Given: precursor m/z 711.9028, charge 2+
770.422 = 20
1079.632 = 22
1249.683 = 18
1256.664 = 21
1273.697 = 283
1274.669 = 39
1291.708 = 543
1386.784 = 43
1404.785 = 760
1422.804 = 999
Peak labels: 770.422: y6; 1079.632: b8; 1291.708: b10; 1249.683: y10-NH3; 1273.697: b10-H2O; 1274.669: b10-NH3; 1422.804: p
Shortlist:
#1 RPRKDNRRPDL (prob. 90%)
Chemical formula: C58H103N25O17
Matched intensity: 70%
Cleavages seen: 3 of 10
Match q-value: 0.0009
From protein: Telomerase-binding protein EST1A (SMG6, Q86US8)
Protein's organism: Homo sapiens

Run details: The sample derives from Homo sapiens. The study identifies influenza B virus peptides presented by HLA-B*07:02, -B*08:01 and -B*35:01, using C1R B-lymphoblastoid cells transfected with each allele, infected with influenza B or left uninfected, and profiling HLA class I immunopeptidomes. This deposit holds the uninfected C1R.B*07:02 and C1R.B*35:01 samples, each split into 9 peptide fraction pools. Conditions of this sample: strain: C1R.B*07:02; material: B-lymphoblastoid cells; genotype: transfected with HLA-B*07:02; treatment: uninfected; extract: HLA class I peptides immunopurified with W6/32 antibody; fraction: pool 8. Take into account that no protease digestion was applied to these peptides. Spectra from Q Exactive.